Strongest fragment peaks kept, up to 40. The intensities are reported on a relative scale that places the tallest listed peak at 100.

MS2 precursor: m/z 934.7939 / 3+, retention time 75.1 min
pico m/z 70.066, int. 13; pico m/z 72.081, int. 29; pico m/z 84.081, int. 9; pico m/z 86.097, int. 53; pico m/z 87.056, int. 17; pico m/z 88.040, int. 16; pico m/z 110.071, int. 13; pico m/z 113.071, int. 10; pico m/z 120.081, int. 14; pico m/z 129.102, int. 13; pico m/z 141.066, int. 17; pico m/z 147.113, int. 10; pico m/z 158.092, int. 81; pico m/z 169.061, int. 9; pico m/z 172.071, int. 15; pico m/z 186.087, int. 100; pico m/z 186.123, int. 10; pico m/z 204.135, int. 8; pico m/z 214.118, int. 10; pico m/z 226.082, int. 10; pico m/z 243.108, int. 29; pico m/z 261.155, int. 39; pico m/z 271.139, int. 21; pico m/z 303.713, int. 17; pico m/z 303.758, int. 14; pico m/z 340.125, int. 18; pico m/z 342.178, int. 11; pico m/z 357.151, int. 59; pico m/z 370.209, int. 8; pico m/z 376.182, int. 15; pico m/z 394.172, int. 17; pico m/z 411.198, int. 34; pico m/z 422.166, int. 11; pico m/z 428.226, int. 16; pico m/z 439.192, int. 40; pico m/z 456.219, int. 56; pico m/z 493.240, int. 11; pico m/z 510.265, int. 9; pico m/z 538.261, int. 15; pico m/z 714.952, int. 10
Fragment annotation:
147.113	y1
204.135	y2
261.155	y3
376.182	y4
186.087	b2
243.108	b3
357.151	b4
456.219	b5
129.102	y1-H2O
186.123	y2-H2O
169.061	b2-NH3
226.082	b3-NH3
340.125	b4-NH3
439.192	b5-NH3
538.261	b6-NH3
87.056	a1
158.092	a2
428.226	a5
172.071	GN internal
214.118	NV internal
271.139	GNV internal
342.178	AGNV internal
370.209	GNVV internal
72.081	imm(V)
84.081	imm(K-NH3)
86.097	imm(L/I)
88.040	imm(D)
110.071	imm(H)
120.081	imm(F)
Best candidate: NAGNVVLFFDEIHQILGAGSTGGEDGGK
Match confidence: 0.90
Close rivals: none close
Mods: none
Formula: C122H188N34O42
Precursor mass error: -0.8 ppm
Intensity explained: 82%
Protein match: ATP-binding subunit ClpA (ClpA) (FTRO_0080070, A0A3F3H4L1)
Location: 194-221
Order not fixed by the main ion series: N1-A2, V6-E24

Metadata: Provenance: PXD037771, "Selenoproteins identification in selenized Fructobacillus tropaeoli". Sample species: Fructobacillus tropaeoli. Experimental condition: strain: CRL 2034; material: cell-free extract; medium: MRSf; time: 24 h growth; extract: size-exclusion chromatography selenium peak fraction, trypsin digest. Digestion enzyme: trypsin. MS2 spectra: HCD, acquired on Q Exactive HF.